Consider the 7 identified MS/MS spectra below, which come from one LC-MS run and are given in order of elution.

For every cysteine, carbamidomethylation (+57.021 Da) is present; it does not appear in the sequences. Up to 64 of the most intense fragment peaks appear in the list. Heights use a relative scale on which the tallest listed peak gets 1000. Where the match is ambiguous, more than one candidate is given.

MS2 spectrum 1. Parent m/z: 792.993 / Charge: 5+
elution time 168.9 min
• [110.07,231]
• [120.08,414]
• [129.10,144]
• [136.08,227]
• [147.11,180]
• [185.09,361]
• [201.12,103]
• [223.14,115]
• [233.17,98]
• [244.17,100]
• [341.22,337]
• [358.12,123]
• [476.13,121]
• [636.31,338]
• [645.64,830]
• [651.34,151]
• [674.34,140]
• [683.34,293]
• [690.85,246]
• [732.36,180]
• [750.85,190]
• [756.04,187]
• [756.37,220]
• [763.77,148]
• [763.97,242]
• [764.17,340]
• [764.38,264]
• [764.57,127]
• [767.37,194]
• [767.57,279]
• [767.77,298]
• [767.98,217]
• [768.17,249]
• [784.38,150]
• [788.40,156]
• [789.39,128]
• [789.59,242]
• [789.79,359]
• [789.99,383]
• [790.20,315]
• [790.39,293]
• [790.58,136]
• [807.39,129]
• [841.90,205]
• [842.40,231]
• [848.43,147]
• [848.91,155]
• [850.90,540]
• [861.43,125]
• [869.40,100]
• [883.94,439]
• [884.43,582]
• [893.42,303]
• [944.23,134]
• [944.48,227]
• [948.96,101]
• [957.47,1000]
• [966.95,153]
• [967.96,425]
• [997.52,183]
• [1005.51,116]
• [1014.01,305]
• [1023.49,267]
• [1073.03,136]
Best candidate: VEEYRNRNFYELSPHIFALSDEAYRSLRDQDK, probable, 90%
Share of listed intensity explained: 47%
Organism: Homo sapiens
Peaks accounted for:
• [110.07,231] [immonium H]
• [120.08,414] [immonium F]
• [129.10,144] [y1-H2O]
• [136.08,227] [immonium Y]
• [147.11,180] [y1]
• [185.09,361] [int SP]
• [201.12,103] [a2]
• [223.14,115] [?]
• [233.17,98] [?]
• [244.17,100] [?]
• [341.22,337] [?]
• [358.12,123] [?]
• [476.13,121] [?]
• [636.31,338] [?]
• [645.64,830] [b15+++]
• [651.34,151] [?]
• [674.34,140] [?]
• [683.34,293] [b16+++]
• [690.85,246] [y11++]
• [732.36,180] [b17+++]
• [750.85,190] [b11++]
• [756.04,187] [b18+++]
• [756.37,220] [?]
• [763.77,148] [?]
• [763.97,242] [?]
• [764.17,340] [?]
• [764.38,264] [?]
• [764.57,127] [?]
• [767.37,194] [?]
• [767.57,279] [?]
• [767.77,298] [?]
• [767.98,217] [?]
• [768.17,249] [?]
• [784.38,150] [?]
• [788.40,156] [?]
• [789.39,128] [p-H2O^5]
• [789.59,242] [p-NH3^5]
• [789.79,359] [?]
• [789.99,383] [?]
• [790.20,315] [?]
• [790.39,293] [?]
• [790.58,136] [?]
• [807.39,129] [b12++]
• [841.90,205] [b13-H2O++]
• [842.40,231] [b13-H2O++ isotope]
• [848.43,147] [y14++]
• [848.91,155] [?]
• [850.90,540] [b13++]
• [861.43,125] [?]
• [869.40,100] [?]
• [883.94,439] [y15++]
• [884.43,582] [?]
• [893.42,303] [?]
• [944.23,134] [?]
• [944.48,227] [?]
• [948.96,101] [y16-NH3++]
• [957.47,1000] [y16++]
• [966.95,153] [?]
• [967.96,425] [b15++]
• [997.52,183] [?]
• [1005.51,116] [?]
• [1014.01,305] [y17++]
• [1023.49,267] [?]
• [1073.03,136] [?]

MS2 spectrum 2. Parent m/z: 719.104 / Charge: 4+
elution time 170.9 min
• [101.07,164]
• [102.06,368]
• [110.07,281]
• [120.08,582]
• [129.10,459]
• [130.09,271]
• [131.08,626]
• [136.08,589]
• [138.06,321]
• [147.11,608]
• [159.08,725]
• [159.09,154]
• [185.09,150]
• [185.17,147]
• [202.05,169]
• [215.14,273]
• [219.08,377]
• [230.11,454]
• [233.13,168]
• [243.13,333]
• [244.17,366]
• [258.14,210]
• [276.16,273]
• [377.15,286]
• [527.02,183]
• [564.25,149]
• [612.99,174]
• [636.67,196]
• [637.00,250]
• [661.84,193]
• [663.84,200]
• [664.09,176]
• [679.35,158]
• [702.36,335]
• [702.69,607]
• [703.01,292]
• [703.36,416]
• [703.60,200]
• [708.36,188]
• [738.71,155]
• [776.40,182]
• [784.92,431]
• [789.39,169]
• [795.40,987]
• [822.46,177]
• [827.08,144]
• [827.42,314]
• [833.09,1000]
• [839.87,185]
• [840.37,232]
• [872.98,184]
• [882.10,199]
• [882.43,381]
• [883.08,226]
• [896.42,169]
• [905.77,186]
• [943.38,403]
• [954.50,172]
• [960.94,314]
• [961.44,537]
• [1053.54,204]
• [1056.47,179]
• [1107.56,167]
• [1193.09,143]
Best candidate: SAAM[Oxidation]LGNSEDHTALSRALSQLAEVEEK, probable, 90%
Share of listed intensity explained: 40%
Organism: Homo sapiens
Peaks accounted for:
• [101.07,164] [immonium Q]
• [102.06,368] [immonium E]
• [110.07,281] [immonium H]
• [120.08,582] [?]
• [129.10,459] [y1-H2O]
• [130.09,271] [y1-NH3]
• [131.08,626] [a2]
• [136.08,589] [?]
• [138.06,321] [?]
• [147.11,608] [y1]
• [159.08,725] [b2]
• [159.09,154] [?]
• [185.09,150] [?]
• [185.17,147] [?]
• [202.05,169] [?]
• [215.14,273] [?]
• [219.08,377] [?]
• [230.11,454] [b3]
• [233.13,168] [?]
• [243.13,333] [?]
• [244.17,366] [?]
• [258.14,210] [y2-H2O]
• [276.16,273] [y2]
• [377.15,286] [b4]
• [527.02,183] [?]
• [564.25,149] [?]
• [612.99,174] [?]
• [636.67,196] [?]
• [637.00,250] [?]
• [661.84,193] [?]
• [663.84,200] [?]
• [664.09,176] [?]
• [679.35,158] [?]
• [702.36,335] [?]
• [702.69,607] [?]
• [703.01,292] [?]
• [703.36,416] [?]
• [703.60,200] [?]
• [708.36,188] [?]
• [738.71,155] [?]
• [776.40,182] [?]
• [784.92,431] [?]
• [789.39,169] [?]
• [795.40,987] [y22+++]
• [822.46,177] [y15++]
• [827.08,144] [?]
• [827.42,314] [?]
• [833.09,1000] [y23+++]
• [839.87,185] [?]
• [840.37,232] [?]
• [872.98,184] [y16++]
• [882.10,199] [y24+++]
• [882.43,381] [y24+++ isotope]
• [883.08,226] [?]
• [896.42,169] [?]
• [905.77,186] [y25+++]
• [943.38,403] [?]
• [954.50,172] [?]
• [960.94,314] [?]
• [961.44,537] [?]
• [1053.54,204] [?]
• [1056.47,179] [?]
• [1107.56,167] [?]
• [1193.09,143] [?]

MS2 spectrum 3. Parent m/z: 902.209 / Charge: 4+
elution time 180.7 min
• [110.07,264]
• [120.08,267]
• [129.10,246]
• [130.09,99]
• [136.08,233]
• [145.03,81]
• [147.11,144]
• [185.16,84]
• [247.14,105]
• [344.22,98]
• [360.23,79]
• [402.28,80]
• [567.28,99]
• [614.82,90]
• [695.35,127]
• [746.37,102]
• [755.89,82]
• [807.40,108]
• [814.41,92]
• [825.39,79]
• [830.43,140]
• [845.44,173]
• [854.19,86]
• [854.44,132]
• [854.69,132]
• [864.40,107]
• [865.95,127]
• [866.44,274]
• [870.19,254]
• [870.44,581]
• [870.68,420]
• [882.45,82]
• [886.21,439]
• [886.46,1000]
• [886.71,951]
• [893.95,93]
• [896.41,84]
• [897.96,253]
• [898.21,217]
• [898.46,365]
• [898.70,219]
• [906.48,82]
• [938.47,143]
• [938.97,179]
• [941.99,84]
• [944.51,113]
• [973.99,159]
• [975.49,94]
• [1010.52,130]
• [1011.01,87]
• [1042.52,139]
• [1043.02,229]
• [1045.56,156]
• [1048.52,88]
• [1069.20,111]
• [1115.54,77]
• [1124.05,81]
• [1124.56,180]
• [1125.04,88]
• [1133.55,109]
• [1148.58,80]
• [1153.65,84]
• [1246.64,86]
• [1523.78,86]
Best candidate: SRGIYETPAGTILYHAHLDIEAFTM[Oxidation]DREVRK, probable, 90%
Share of listed intensity explained: 57%
Organism: Homo sapiens
Peaks accounted for:
• [110.07,264] [immonium H]
• [120.08,267] [immonium F]
• [129.10,246] [y1-H2O]
• [130.09,99] [y1-NH3]
• [136.08,233] [immonium Y]
• [145.03,81] [?]
• [147.11,144] [y1]
• [185.16,84] [?]
• [247.14,105] [?]
• [344.22,98] [y5++]
• [360.23,79] [?]
• [402.28,80] [y3]
• [567.28,99] [b11++]
• [614.82,90] [b12-H2O++]
• [695.35,127] [y17+++]
• [746.37,102] [?]
• [755.89,82] [y12++]
• [807.40,108] [b7]
• [814.41,92] [?]
• [825.39,79] [?]
• [830.43,140] [b15++]
• [845.44,173] [?]
• [854.19,86] [?]
• [854.44,132] [?]
• [854.69,132] [?]
• [864.40,107] [?]
• [865.95,127] [b16++]
• [866.44,274] [?]
• [870.19,254] [?]
• [870.44,581] [?]
• [870.68,420] [?]
• [882.45,82] [?]
• [886.21,439] [p-CH4SO++++]
• [886.46,1000] [b24+++]
• [886.71,951] [?]
• [893.95,93] [?]
• [896.41,84] [?]
• [897.96,253] [p-NH3++++]
• [898.21,217] [p-NH3++++ isotope]
• [898.46,365] [p-NH3++++ 2nd isotope]
• [898.70,219] [p-NH3++++ 3rd isotope]
• [906.48,82] [?]
• [938.47,143] [y15++]
• [938.97,179] [y15++ isotope]
• [941.99,84] [y16-CH4SO++]
• [944.51,113] [?]
• [973.99,159] [y16++]
• [975.49,94] [b9]
• [1010.52,130] [y26+++]
• [1011.01,87] [?]
• [1042.52,139] [y17++]
• [1043.02,229] [y17++ isotope]
• [1045.56,156] [?]
• [1048.52,88] [b19++]
• [1069.20,111] [?]
• [1115.54,77] [b11-H2O]
• [1124.05,81] [y18++]
• [1124.56,180] [y18++ isotope]
• [1125.04,88] [?]
• [1133.55,109] [b11]
• [1148.58,80] [?]
• [1153.65,84] [?]
• [1246.64,86] [b12]
• [1523.78,86] [?]

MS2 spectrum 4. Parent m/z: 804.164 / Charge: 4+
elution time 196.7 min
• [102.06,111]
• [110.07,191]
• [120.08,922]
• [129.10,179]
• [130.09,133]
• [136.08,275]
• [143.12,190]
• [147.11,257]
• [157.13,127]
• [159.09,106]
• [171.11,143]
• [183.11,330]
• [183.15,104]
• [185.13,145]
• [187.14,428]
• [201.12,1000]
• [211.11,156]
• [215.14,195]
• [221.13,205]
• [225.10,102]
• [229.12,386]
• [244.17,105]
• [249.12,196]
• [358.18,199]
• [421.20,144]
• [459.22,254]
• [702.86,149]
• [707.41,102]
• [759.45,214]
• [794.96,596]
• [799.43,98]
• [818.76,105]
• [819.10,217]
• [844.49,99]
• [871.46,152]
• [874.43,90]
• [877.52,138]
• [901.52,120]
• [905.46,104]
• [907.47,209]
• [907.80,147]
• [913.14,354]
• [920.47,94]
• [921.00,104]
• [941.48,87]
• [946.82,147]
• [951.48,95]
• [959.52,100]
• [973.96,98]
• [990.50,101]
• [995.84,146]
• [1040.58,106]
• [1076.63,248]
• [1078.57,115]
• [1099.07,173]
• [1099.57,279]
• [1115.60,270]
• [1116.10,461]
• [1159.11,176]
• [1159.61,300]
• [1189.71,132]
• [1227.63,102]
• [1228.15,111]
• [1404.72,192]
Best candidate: EVFTPWHSPSEDNVATNLIYQQVVRGVK, probable, 90%
Share of listed intensity explained: 67%
Organism: Homo sapiens
Peaks accounted for:
• [102.06,111] [a1]
• [110.07,191] [immonium H]
• [120.08,922] [immonium F]
• [129.10,179] [y1-H2O]
• [130.09,133] [y1-NH3]
• [136.08,275] [immonium Y]
• [143.12,190] [int VA-CO]
• [147.11,257] [y1]
• [157.13,127] [?]
• [159.09,106] [immonium W]
• [171.11,143] [int VA]
• [183.11,330] [?]
• [183.15,104] [?]
• [185.13,145] [?]
• [187.14,428] [?]
• [201.12,1000] [a2]
• [211.11,156] [b2-H2O]
• [215.14,195] [?]
• [221.13,205] [int FT-CO]
• [225.10,102] [int HS]
• [229.12,386] [b2]
• [244.17,105] [?]
• [249.12,196] [int FT]
• [358.18,199] [b3-H2O]
• [421.20,144] [int PWH]
• [459.22,254] [b4-H2O]
• [702.86,149] [?]
• [707.41,102] [?]
• [759.45,214] [y13++]
• [794.96,596] [y14++]
• [799.43,98] [?]
• [818.76,105] [y22+++]
• [819.10,217] [y22+++ isotope]
• [844.49,99] [y15++]
• [871.46,152] [?]
• [874.43,90] [?]
• [877.52,138] [?]
• [901.52,120] [y16++]
• [905.46,104] [?]
• [907.47,209] [?]
• [907.80,147] [?]
• [913.14,354] [y24+++]
• [920.47,94] [?]
• [921.00,104] [?]
• [941.48,87] [?]
• [946.82,147] [y25+++]
• [951.48,95] [?]
• [959.52,100] [?]
• [973.96,98] [?]
• [990.50,101] [?]
• [995.84,146] [y26+++]
• [1040.58,106] [?]
• [1076.63,248] [y9]
• [1078.57,115] [?]
• [1099.07,173] [?]
• [1099.57,279] [?]
• [1115.60,270] [y20++]
• [1116.10,461] [y20++ isotope]
• [1159.11,176] [y21++]
• [1159.61,300] [y21++ isotope]
• [1189.71,132] [y10]
• [1227.63,102] [y22++]
• [1228.15,111] [?]
• [1404.72,192] [?]

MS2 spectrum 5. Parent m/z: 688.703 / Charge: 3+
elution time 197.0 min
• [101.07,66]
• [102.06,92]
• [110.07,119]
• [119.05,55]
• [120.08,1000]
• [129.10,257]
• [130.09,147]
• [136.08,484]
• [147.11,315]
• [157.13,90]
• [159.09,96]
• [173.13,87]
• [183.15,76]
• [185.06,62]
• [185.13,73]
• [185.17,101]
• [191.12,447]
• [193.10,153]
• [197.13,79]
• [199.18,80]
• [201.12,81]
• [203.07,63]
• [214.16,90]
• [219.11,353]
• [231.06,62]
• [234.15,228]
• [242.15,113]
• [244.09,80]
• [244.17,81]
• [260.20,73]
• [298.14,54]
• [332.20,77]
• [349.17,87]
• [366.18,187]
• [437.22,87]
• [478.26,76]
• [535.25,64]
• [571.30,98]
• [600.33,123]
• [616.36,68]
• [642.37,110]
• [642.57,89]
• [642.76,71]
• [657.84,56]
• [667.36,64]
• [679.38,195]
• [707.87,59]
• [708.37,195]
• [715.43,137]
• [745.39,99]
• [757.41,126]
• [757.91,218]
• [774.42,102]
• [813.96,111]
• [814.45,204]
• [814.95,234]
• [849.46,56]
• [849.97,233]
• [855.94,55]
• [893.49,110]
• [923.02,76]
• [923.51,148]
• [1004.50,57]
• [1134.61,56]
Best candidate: AFFALVTN[Deamidated]GVRAAPLWDSK, confident, 99%
Share of listed intensity explained: 61%
Organism: Homo sapiens
Peaks accounted for:
• [101.07,66] [?]
• [102.06,92] [?]
• [110.07,119] [?]
• [119.05,55] [?]
• [120.08,1000] [immonium F]
• [129.10,257] [y1-H2O]
• [130.09,147] [y1-NH3]
• [136.08,484] [?]
• [147.11,315] [y1]
• [157.13,90] [int AL-CO]
• [159.09,96] [immonium W]
• [173.13,87] [int VT-CO]
• [183.15,76] [?]
• [185.06,62] [int DS-H2O]
• [185.13,73] [int AL]
• [185.17,101] [?]
• [191.12,447] [a2]
• [193.10,153] [?]
• [197.13,79] [?]
• [199.18,80] [?]
• [201.12,81] [int VT]
• [203.07,63] [int DS]
• [214.16,90] [?]
• [219.11,353] [b2]
• [231.06,62] [?]
• [234.15,228] [y2]
• [242.15,113] [?]
• [244.09,80] [?]
• [244.17,81] [?]
• [260.20,73] [?]
• [298.14,54] [?]
• [332.20,77] [int FAL]
• [349.17,87] [y3]
• [366.18,187] [b3]
• [437.22,87] [b4]
• [478.26,76] [?]
• [535.25,64] [y4]
• [571.30,98] [?]
• [600.33,123] [y11++]
• [616.36,68] [?]
• [642.37,110] [?]
• [642.57,89] [?]
• [642.76,71] [?]
• [657.84,56] [y12++]
• [667.36,64] [?]
• [679.38,195] [?]
• [707.87,59] [?]
• [708.37,195] [y13++]
• [715.43,137] [?]
• [745.39,99] [y6]
• [757.41,126] [?]
• [757.91,218] [y14++]
• [774.42,102] [?]
• [813.96,111] [?]
• [814.45,204] [y15++]
• [814.95,234] [y15++ isotope]
• [849.46,56] [b16-H2O++]
• [849.97,233] [y16++]
• [855.94,55] [?]
• [893.49,110] [?]
• [923.02,76] [?]
• [923.51,148] [y17++]
• [1004.50,57] [b10-NH3]
• [1134.61,56] [?]

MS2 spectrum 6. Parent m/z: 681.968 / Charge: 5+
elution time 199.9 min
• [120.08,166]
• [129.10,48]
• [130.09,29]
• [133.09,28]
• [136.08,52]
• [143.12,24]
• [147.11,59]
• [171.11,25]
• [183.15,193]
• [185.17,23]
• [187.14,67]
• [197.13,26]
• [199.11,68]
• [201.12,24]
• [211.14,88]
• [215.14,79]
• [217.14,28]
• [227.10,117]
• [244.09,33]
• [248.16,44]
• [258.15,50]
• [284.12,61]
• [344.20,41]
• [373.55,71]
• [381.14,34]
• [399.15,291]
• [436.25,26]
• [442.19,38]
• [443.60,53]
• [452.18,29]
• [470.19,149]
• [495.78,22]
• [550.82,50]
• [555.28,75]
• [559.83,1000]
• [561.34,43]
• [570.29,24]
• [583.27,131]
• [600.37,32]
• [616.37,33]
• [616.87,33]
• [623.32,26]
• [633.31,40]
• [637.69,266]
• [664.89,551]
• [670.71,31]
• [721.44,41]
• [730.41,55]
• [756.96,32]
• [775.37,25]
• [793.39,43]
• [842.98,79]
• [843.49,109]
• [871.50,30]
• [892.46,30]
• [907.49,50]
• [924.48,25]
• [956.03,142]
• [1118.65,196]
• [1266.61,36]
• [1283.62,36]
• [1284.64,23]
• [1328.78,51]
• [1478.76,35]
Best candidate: LTFFNSTLNTSGLVPEGDALPIPGAHRPGVVTK, confident, 99%
Share of listed intensity explained: 88%
Organism: Homo sapiens
Peaks accounted for:
• [120.08,166] [immonium F]
• [129.10,48] [y1-H2O]
• [130.09,29] [y1-NH3]
• [133.09,28] [?]
• [136.08,52] [?]
• [143.12,24] [int GL-CO]
• [147.11,59] [y1]
• [171.11,25] [int GL]
• [183.15,193] [int LP-CO]
• [185.17,23] [?]
• [187.14,67] [a2]
• [197.13,26] [b2-H2O]
• [199.11,68] [int PE-CO]
• [201.12,24] [int VT]
• [211.14,88] [int LP]
• [215.14,79] [b2]
• [217.14,28] [?]
• [227.10,117] [int PE]
• [244.09,33] [int GDA]
• [248.16,44] [y2]
• [258.15,50] [int SGL]
• [284.12,61] [int PEG]
• [344.20,41] [b3-H2O]
• [373.55,71] [y11+++]
• [381.14,34] [?]
• [399.15,291] [int PEGD]
• [436.25,26] [?]
• [442.19,38] [?]
• [443.60,53] [y13+++]
• [452.18,29] [?]
• [470.19,149] [int PEGDA]
• [495.78,22] [?]
• [550.82,50] [y11-H2O++]
• [555.28,75] [?]
• [559.83,1000] [y11++]
• [561.34,43] [?]
• [570.29,24] [?]
• [583.27,131] [int PEGDAL]
• [600.37,32] [y6]
• [616.37,33] [y12++]
• [616.87,33] [y12++ isotope]
• [623.32,26] [b5]
• [633.31,40] [?]
• [637.69,266] [y19+++]
• [664.89,551] [y13++]
• [670.71,31] [y20+++]
• [721.44,41] [y14++]
• [730.41,55] [?]
• [756.96,32] [y15++]
• [775.37,25] [?]
• [793.39,43] [b7-H2O]
• [842.98,79] [y17++]
• [843.49,109] [y17++ isotope]
• [871.50,30] [?]
• [892.46,30] [?]
• [907.49,50] [?]
• [924.48,25] [b8]
• [956.03,142] [y19++]
• [1118.65,196] [y11]
• [1266.61,36] [b12-NH3]
• [1283.62,36] [b12]
• [1284.64,23] [?]
• [1328.78,51] [y13]
• [1478.76,35] [b14-NH3]

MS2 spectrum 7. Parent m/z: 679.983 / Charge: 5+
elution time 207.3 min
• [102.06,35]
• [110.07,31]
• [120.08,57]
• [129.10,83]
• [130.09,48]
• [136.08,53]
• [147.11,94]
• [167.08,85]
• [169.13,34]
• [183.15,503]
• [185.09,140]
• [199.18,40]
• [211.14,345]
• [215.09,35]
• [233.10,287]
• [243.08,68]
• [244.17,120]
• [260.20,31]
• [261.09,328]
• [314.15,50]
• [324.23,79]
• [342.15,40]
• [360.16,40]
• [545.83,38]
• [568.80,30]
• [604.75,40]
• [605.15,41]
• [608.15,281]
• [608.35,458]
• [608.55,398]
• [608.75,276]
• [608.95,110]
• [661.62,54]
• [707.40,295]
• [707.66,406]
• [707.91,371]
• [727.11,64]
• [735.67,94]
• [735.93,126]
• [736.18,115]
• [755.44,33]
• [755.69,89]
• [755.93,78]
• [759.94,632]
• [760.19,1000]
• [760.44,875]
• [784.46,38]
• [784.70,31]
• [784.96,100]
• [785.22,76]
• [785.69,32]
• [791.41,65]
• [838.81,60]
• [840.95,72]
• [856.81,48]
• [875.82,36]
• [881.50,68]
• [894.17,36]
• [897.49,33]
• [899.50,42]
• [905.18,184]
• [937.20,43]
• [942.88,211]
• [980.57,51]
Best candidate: EMVPIIAQYGDVLVRNLRREAETGKPVTLK, probable, 90%
Share of listed intensity explained: 33%
Peaks accounted for:
• [102.06,35] [a1]
• [110.07,31] [?]
• [120.08,57] [?]
• [129.10,83] [y1-H2O]
• [130.09,48] [y1-NH3]
• [136.08,53] [immonium Y]
• [147.11,94] [y1]
• [167.08,85] [?]
• [169.13,34] [?]
• [183.15,503] [?]
• [185.09,140] [?]
• [199.18,40] [?]
• [211.14,345] [?]
• [215.09,35] [?]
• [233.10,287] [a2]
• [243.08,68] [b2-H2O]
• [244.17,120] [?]
• [260.20,31] [y2]
• [261.09,328] [b2]
• [314.15,50] [?]
• [324.23,79] [?]
• [342.15,40] [b3-H2O]
• [360.16,40] [b3]
• [545.83,38] [?]
• [568.80,30] [?]
• [604.75,40] [?]
• [605.15,41] [?]
• [608.15,281] [y27^5]
• [608.35,458] [y27^5 isotope]
• [608.55,398] [y27^5 2nd isotope]
• [608.75,276] [y27^5 3rd isotope]
• [608.95,110] [?]
• [661.62,54] [?]
• [707.40,295] [?]
• [707.66,406] [?]
• [707.91,371] [?]
• [727.11,64] [y19+++]
• [735.67,94] [?]
• [735.93,126] [?]
• [736.18,115] [?]
• [755.44,33] [?]
• [755.69,89] [?]
• [755.93,78] [?]
• [759.94,632] [?]
• [760.19,1000] [?]
• [760.44,875] [?]
• [784.46,38] [y21+++]
• [784.70,31] [?]
• [784.96,100] [?]
• [785.22,76] [?]
• [785.69,32] [?]
• [791.41,65] [?]
• [838.81,60] [y22+++]
• [840.95,72] [?]
• [856.81,48] [?]
• [875.82,36] [?]
• [881.50,68] [y23+++]
• [894.17,36] [?]
• [897.49,33] [?]
• [899.50,42] [?]
• [905.18,184] [y24+++]
• [937.20,43] [?]
• [942.88,211] [y25+++]
• [980.57,51] [y26+++]

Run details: The sample under study is from Homo sapiens. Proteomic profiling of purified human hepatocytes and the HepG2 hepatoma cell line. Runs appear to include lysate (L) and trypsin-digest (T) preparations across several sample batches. Conditions of this sample: method: Q Exactive, LC-MS/MS. Proteins were proteolysed with trypsin. MS2 fragmentation method: HCD.